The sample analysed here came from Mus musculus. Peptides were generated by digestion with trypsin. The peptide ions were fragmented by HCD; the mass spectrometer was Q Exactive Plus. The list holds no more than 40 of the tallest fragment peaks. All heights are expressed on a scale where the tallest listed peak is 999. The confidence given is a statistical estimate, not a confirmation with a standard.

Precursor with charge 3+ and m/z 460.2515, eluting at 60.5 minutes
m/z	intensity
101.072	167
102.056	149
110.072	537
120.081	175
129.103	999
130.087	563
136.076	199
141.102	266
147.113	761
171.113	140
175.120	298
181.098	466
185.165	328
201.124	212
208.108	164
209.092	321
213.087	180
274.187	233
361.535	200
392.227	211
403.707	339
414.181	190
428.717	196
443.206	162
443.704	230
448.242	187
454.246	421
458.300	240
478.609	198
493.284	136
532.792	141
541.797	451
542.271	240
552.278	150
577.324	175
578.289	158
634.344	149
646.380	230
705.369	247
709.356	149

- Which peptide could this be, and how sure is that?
  QPAPTTHSTPTIK
Estimated probability: 99%
Other possibilities: -

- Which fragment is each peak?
  y1 (147.113), y4 (458.300), y6 (646.380), y7^2 (392.227), y10^2 (541.797), y10^3 (361.535), y11^2 (577.324), y1-18 (129.103), y1-17 (130.087), y10-18^2 (532.792), b2-18 (208.108), b2-17 (209.092), b6-18 (578.289), a1 (101.072), parent-18^3 (454.246), imm(H) (110.072)